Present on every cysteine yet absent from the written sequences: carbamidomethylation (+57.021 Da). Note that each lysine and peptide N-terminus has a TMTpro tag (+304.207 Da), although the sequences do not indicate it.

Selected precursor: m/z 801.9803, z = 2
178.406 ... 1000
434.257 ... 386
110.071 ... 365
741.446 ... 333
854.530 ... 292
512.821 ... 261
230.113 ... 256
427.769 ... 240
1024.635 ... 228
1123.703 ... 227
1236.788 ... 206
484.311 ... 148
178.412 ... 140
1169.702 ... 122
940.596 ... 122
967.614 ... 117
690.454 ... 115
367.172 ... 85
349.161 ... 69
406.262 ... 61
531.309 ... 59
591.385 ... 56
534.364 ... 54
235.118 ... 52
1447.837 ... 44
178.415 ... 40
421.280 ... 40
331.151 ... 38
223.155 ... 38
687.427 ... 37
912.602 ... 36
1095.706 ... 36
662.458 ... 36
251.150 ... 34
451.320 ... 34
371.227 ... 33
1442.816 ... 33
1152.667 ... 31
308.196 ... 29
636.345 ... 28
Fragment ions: 230.113 y2 +PN, 367.172 y3 +H, 636.345 y6 +GVL, 1169.702 y11, 434.257 b1 +E, 531.309 b2 +P, 741.446 b4 +PL, 854.530 b5 +L, 967.614 b6 +L, 1024.635 b7 +G, 1123.703 b8 +V, 1236.788 b9 +L, 687.427 b10++ +H, 349.161 y3-H2O, 1152.667 y11-NH3, 406.262 a1, 1095.706 a8, 223.155 int(LH-CO), 235.118 int(HP), 251.150 int(LH), 308.196 int(PPL), 421.280 int(PPLL), 534.364 int(PPLLL), 591.385 int(PPLLLG), 110.071 imm H
Best match: EPPLLLGVLHPN
Est. probability: 99%
Modifications: only the fixed ones
Chemical formula: C69[13C]7H124N16[15N]2O19
Theoretical neutral mass: 1601.9466 Da
Mass error: -0.3 ppm
Share of listed intensity explained: 58%
Backbone bonds with an ion: 9 of 11
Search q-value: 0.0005
Protein: Adipocyte plasma membrane-associated protein (APMAP, Q9HDC9)
Order not shown by the fragments: P3-L4, P11-N12

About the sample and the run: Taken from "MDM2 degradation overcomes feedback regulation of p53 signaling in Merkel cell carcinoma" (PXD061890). Species: Homo sapiens. Cells lysed in 8 M urea/EPPS, reduced (TCEP), alkylated (iodoacetamide), methanol-chloroform precipitated, trypsin digested, TMT labelled and fractionated; analysed on Orbitrap Fusion Lumos. The enzyme used for digestion was trypsin. MS instrument: Orbitrap Fusion Lumos | fragmentation: HCD.